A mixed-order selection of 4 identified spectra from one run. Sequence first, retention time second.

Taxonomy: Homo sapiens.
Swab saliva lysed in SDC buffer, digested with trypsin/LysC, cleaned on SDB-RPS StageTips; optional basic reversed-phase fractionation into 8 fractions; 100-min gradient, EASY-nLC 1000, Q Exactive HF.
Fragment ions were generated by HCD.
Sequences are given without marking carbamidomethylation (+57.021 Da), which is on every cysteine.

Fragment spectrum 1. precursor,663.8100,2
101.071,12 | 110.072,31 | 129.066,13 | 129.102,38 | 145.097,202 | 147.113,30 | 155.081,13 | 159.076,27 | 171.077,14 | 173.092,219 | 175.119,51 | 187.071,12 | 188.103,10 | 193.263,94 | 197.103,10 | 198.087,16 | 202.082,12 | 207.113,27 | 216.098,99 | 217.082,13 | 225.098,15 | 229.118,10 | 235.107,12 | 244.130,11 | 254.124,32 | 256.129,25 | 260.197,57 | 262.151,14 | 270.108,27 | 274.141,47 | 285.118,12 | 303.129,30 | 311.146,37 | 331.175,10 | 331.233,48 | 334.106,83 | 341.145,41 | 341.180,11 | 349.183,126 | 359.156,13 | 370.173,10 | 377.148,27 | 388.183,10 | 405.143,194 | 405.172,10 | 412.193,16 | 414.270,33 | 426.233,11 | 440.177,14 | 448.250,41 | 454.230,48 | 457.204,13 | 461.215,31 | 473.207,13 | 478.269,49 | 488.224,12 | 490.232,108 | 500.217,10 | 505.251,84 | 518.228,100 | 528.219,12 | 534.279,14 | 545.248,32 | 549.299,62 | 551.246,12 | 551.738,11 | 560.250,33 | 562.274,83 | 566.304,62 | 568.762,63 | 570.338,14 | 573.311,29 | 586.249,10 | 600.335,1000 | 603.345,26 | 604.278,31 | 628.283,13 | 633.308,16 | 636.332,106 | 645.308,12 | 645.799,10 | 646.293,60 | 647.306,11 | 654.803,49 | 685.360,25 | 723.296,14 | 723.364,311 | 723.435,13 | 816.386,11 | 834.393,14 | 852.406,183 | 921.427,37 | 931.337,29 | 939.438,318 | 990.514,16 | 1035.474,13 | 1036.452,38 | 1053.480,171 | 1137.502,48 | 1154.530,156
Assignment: TATNSESSTVSSR, probability 0.99
Marked peaks: a2+ at 145.097; b2-H2O+ at 155.081; b2+ at 173.092; y1+ at 175.119; int(TN-CO) at 188.103; int(TN-H2O) at 198.087; int(NS) at 202.082; int(TN) at 216.098; int(SE) at 217.082; b3-H2O+ at 256.129; y2+ at 262.151; b3+ at 274.141; int(TNS-H2O) at 285.118; int(TNS) at 303.129; y3-H2O+ at 331.175; y3+ at 349.183; b4-H2O+ at 370.173; b4+ at 388.183; y4+ at 448.250; b5-H2O+ at 457.204; y9-H2O++ at 461.215; y5+ at 549.299; y11-H2O++ at 568.762; b6-H2O+ at 586.249; y12-H2O++ at 604.278; y6+ at 636.332; p-H2O++ at 654.803; y7+ at 723.364; y8-H2O+ at 834.393; y8+ at 852.406; y9-H2O+ at 921.427; y9+ at 939.438; y10-H2O+ at 1035.474; y10-NH3+ at 1036.452; y10+ at 1053.480; y11-NH3+ at 1137.502; y11+ at 1154.530
Elution time: 13.3 minutes

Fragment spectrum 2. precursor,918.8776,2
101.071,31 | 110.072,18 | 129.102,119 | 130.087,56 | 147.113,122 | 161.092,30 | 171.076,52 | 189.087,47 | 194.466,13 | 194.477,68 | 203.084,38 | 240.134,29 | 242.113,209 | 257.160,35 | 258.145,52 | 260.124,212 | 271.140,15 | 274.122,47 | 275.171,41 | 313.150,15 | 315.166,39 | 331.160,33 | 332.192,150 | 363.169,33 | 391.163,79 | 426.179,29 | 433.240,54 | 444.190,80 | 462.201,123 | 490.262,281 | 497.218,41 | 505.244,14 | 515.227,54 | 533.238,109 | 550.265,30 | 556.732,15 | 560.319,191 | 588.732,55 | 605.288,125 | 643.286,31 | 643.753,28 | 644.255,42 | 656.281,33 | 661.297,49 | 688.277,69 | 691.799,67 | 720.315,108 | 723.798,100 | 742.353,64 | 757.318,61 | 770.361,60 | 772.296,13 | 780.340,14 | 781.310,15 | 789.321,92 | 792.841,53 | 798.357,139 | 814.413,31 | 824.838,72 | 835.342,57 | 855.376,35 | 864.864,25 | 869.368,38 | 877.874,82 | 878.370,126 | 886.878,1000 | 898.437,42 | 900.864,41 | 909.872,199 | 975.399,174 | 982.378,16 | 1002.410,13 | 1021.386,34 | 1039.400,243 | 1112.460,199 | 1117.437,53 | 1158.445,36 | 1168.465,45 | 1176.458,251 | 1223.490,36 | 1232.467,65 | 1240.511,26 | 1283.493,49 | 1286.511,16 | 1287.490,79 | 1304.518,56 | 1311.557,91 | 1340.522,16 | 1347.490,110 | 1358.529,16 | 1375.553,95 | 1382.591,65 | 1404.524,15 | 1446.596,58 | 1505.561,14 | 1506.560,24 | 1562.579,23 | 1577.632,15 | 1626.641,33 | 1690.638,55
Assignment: STAMAAQHGM(+15.99)DDDGTGQK, probability 0.99
Marked peaks: imm(Q) at 101.071; imm(H) at 110.072; y1-H2O+ at 129.102; y1-NH3+ at 130.087; y1+ at 147.113; a2+ at 161.092; b2-H2O+ at 171.076; b2+ at 189.087; int(AM) at 203.084; b3-H2O+ at 242.113; y2-H2O+ at 257.160; y2-NH3+ at 258.145; b3+ at 260.124; int(AAQ) at 271.140; int(AMA) at 274.122; y2+ at 275.171; y3-NH3+ at 315.166; y3+ at 332.192; a4+ at 363.169; b4+ at 391.163; y4+ at 433.240; b5-H2O+ at 444.190; b5+ at 462.201; y5+ at 490.262; a6+ at 505.244; b6-H2O+ at 515.227; b6+ at 533.238; y11-CH4SO++ at 556.732; y11++ at 588.732; y6+ at 605.288; b7-H2O+ at 643.286; y12-H2O++ at 643.753; y12-H2O++ M+1 at 644.255; y13-CH4SO++ at 656.281; b7+ at 661.297; y13++ at 688.277; y14-CH4SO++ at 691.799; y7+ at 720.315; y14++ at 723.798; y15-CH4SO++ at 757.318; a8+ at 770.361; b8-H2O+ at 780.340; y15++ at 789.321; y16-CH4SO++ at 792.841; b8+ at 798.357; y16++ at 824.838; y8+ at 835.342; b9+ at 855.376; p-CH4SO++ at 886.878; p-H2O++ at 909.872; y10-CH4SO+ at 975.399; y9+ at 982.378; b10+ at 1002.410; y10-H2O+ at 1021.386; y10+ at 1039.400; y11-CH4SO+ at 1112.460; b11+ at 1117.437; y11-H2O+ at 1158.445; b12-CH4SO+ at 1168.465; y11+ at 1176.458; b12+ at 1232.467; y12-CH4SO+ at 1240.511; b13-CH4SO+ at 1283.493; y12-H2O+ at 1286.511; y12-NH3+ at 1287.490; y12+ at 1304.518; y13-CH4SO+ at 1311.557; b14-CH4SO+ at 1340.522; b13+ at 1347.490; y13-NH3+ at 1358.529; y13+ at 1375.553; y14-CH4SO+ at 1382.591; b14+ at 1404.524; y14+ at 1446.596; b15+ at 1505.561; b15+ M+1 at 1506.560; b16+ at 1562.579; y15+ at 1577.632; b17-CH4SO+ at 1626.641; b17+ at 1690.638
Elution time: 15.9 minutes

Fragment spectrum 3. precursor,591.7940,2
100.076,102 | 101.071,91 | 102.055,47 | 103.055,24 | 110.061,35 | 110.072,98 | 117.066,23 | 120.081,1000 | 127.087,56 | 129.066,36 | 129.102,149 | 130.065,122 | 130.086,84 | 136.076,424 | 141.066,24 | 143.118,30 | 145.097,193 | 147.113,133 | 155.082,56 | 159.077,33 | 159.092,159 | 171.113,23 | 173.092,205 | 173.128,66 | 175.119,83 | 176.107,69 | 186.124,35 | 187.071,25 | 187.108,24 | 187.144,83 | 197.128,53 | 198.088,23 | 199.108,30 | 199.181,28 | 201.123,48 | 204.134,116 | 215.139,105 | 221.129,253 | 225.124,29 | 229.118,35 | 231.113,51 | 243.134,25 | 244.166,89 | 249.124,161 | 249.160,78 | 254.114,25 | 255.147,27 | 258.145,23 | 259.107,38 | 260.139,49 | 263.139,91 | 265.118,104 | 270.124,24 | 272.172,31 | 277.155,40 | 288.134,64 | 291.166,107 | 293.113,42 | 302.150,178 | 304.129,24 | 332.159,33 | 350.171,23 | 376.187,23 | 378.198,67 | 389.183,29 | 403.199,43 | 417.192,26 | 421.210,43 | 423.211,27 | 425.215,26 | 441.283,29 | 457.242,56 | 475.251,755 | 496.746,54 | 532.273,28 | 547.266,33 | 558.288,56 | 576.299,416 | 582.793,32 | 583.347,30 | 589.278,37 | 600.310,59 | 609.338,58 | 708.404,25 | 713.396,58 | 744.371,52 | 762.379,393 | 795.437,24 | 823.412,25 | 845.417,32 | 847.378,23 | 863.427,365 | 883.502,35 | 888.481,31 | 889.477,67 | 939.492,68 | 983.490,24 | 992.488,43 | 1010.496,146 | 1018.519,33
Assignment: ATFTWTPSSGK, probability 0.99
Marked peaks: imm(F) at 120.081; y1-H2O+ at 129.102; y1-NH3+ at 130.086; a2+ at 145.097; y1+ at 147.113; b2-H2O+ at 155.082; imm(W) at 159.092; int(TP-CO) at 171.113; b2+ at 173.092; y2-H2O+ at 186.124; y2-NH3+ at 187.108; int(TP) at 199.108; y2+ at 204.134; int(TF-CO) at 221.129; int(TF-H2O) at 231.113; int(TF) at 249.124; int(TW-CO) at 260.139; int(TW-H2O) at 270.124; int(TW) at 288.134; y3+ at 291.166; b3-H2O+ at 302.150; int(TFT-H2O) at 332.159; int(TFT) at 350.171; y4+ at 378.198; int(TWT) at 389.183; b4-H2O+ at 403.199; b4+ at 421.210; y8-H2O++ at 423.211; y5-H2O+ at 457.242; y5+ at 475.251; y9-H2O++ at 496.746; y10-H2O++ at 547.266; y6-H2O+ at 558.288; y6+ at 576.299; p-H2O++ at 582.793; b5-H2O+ at 589.278; y7-H2O+ at 744.371; y7+ at 762.379; y8-H2O+ at 845.417; y8+ at 863.427; y9-H2O+ at 992.488; y9+ at 1010.496
Elution time: 59.8 minutes

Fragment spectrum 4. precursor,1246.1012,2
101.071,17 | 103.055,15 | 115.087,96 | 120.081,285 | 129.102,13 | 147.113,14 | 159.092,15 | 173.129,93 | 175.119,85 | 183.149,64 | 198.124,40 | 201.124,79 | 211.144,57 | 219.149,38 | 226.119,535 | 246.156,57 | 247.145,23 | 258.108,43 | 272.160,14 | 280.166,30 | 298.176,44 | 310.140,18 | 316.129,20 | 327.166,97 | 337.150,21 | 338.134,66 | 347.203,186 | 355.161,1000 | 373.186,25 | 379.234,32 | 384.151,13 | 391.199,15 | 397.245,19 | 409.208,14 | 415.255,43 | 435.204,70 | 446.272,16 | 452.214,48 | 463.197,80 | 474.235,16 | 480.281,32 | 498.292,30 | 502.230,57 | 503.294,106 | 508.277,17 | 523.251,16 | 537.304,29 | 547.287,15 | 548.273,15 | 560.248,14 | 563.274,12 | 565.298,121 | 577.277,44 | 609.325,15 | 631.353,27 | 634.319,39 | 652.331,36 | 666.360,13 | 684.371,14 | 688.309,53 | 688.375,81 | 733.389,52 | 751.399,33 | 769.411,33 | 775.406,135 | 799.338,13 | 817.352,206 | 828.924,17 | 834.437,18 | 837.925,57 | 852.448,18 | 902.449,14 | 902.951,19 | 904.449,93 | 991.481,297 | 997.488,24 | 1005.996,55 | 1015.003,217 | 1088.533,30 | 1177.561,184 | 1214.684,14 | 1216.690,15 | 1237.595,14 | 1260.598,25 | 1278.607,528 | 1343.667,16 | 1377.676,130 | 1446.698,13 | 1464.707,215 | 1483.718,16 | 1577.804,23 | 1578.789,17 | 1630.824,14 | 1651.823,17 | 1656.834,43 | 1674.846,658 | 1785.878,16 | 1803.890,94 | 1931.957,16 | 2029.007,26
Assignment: (-17.03)-QGFFPQEPLSVTWSESGQGVTAR, probability 0.99
Marked peaks: imm(Q) at 101.071; imm(F) at 120.081; imm(W) at 159.092; int(LS-CO) at 173.129; y1+ at 175.119; int(PL-CO) at 183.149; int(PQ-CO) at 198.124; int(LS) at 201.124; int(PL) at 211.144; int(PQ) at 226.119; y2+ at 246.156; int(QE) at 258.108; int(VTA) at 272.160; int(PLS-H2O) at 280.166; int(PLS) at 298.176; b3+ at 316.129; int(PQE-H2O) at 337.150; y3+ at 347.203; int(PQE) at 355.161; int(FPQ) at 373.186; int(PLSV) at 397.245; a4+ at 435.204; y4+ at 446.272; int(PQEP) at 452.214; b4+ at 463.197; int(SVTW) at 474.235; int(PLSVT) at 498.292; int(FPQE) at 502.230; y5+ at 503.294; b5+ at 560.248; int(PQEPL) at 565.298; y6+ at 631.353; int(PQEPLS) at 652.331; int(PLSVTW) at 684.371; b6+ at 688.309; y7+ at 688.375; y8+ at 775.406; b7-H2O+ at 799.338; b7+ at 817.352; y16-H2O++ at 828.924; y16++ at 837.925; y17++ at 902.449; y17++ M+1 at 902.951; y9+ at 904.449; y10+ at 991.481; y19-H2O++ at 1005.996; y19++ at 1015.003; y20++ at 1088.533; y11+ at 1177.561; p-NH3++ at 1237.595; y12-H2O+ at 1260.598; y12+ at 1278.607; y13+ at 1377.676; y14-H2O+ at 1446.698; y14+ at 1464.707; y15+ at 1577.804; y16-H2O+ at 1656.834; y16+ at 1674.846; y17-H2O+ at 1785.878; y17+ at 1803.890; y18+ at 1931.957; y19+ at 2029.007
Elution time: 97.9 minutes